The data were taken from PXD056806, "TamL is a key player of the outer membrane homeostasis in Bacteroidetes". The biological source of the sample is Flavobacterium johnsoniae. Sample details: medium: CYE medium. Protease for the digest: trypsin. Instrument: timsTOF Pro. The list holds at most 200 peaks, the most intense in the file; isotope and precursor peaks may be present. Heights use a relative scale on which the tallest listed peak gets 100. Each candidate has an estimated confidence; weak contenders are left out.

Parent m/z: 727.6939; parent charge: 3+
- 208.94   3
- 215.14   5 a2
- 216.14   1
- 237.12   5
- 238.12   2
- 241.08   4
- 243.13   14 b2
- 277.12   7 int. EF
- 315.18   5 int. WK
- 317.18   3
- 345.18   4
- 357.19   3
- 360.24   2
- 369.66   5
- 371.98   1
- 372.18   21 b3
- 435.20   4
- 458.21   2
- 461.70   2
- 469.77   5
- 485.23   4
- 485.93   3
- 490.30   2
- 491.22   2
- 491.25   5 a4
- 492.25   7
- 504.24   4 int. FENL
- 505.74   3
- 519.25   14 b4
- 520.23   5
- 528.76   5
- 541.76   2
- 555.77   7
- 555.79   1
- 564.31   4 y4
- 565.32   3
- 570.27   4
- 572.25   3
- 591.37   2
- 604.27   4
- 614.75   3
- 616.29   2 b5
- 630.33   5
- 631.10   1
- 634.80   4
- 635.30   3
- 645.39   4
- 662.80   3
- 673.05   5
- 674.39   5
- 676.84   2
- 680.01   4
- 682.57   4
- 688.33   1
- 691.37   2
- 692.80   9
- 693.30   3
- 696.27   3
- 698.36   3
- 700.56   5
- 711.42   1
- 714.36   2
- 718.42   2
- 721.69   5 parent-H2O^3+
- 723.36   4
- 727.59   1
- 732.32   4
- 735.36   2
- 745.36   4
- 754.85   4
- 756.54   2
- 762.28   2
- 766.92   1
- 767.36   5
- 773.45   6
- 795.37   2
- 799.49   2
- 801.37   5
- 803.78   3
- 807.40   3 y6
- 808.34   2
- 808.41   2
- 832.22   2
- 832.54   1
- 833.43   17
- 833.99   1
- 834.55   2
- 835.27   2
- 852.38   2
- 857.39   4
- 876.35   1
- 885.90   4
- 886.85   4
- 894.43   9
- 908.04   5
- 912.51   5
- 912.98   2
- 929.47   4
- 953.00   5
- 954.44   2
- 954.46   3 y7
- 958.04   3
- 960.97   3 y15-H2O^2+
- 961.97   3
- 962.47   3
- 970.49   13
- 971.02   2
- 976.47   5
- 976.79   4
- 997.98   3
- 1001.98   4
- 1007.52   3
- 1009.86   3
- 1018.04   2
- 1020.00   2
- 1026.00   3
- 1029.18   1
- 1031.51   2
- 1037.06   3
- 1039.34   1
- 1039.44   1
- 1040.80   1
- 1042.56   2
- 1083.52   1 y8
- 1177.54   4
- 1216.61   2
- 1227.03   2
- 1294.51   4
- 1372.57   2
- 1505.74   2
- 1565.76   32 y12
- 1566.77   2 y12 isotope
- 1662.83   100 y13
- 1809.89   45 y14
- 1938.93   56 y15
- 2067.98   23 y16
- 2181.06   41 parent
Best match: LEEFPPAWKEFENLFER
P(correct): 0.98
Alternative assignments: none
Mods: none
Chemical formula: C104H145N23O29
Monoisotopic mass: 2180.0579 Da
Error: +0.9 ppm
Intensity explained: 51%
Backbone bonds with an ion: 9 of 16
Neutral mass: 2180.060 Da
Order taken from the database: P6-K9, E12-N13, L14-R17